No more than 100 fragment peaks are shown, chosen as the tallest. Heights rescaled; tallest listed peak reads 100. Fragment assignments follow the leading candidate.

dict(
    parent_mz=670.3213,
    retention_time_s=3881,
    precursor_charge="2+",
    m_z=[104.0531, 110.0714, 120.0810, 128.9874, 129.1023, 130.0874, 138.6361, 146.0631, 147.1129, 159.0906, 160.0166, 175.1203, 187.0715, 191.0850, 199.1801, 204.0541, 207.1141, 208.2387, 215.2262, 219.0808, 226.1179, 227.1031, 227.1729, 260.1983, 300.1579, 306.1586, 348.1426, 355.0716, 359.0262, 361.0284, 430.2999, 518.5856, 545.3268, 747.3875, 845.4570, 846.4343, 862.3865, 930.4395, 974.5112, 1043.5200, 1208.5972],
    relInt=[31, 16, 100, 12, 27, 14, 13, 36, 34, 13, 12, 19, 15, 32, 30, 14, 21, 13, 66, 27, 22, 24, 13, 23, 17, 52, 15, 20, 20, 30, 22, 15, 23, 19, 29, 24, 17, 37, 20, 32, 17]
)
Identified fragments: y1 +K = 147.1129 | y2 +L = 260.1983 | y4 +AV = 430.2999 | y5 +D = 545.3268 | y7 +NW = 845.4570 | y8 +E = 974.5112 | y10 +SF = 1208.5972 | b2 +MS = 219.0808 | y1-H2O = 129.1023 | y1-NH3 = 130.0874 | b3-H2O = 348.1426 | a2 = 191.0850 | imm. M = 104.0531 | imm. F = 120.0810 | imm. W = 159.0906
Proposed peptide: MSFENWDAVLK (confidence 0.99)
Modifications: none
Calculated mass: 1338.6278 Da
Mass error: +0.2 ppm
Share of listed intensity explained: 41%
Cleavages seen: 8 of 10
From protein: Putative short-chain type dehydrogenase/reductase Rv0148 (Rv0148, P96825)
Location: 111-121

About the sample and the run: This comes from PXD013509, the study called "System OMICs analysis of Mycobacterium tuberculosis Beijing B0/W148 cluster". The sample was sourced from Mycobacterium tuberculosis. Conditions of this sample: material: cells; medium: Middlebrook 7H9 with OADC; extract: whole-cell lysate, in-gel trypsin digest. Protein digestion was performed with trypsin. Mass spectrometer: Q Exactive.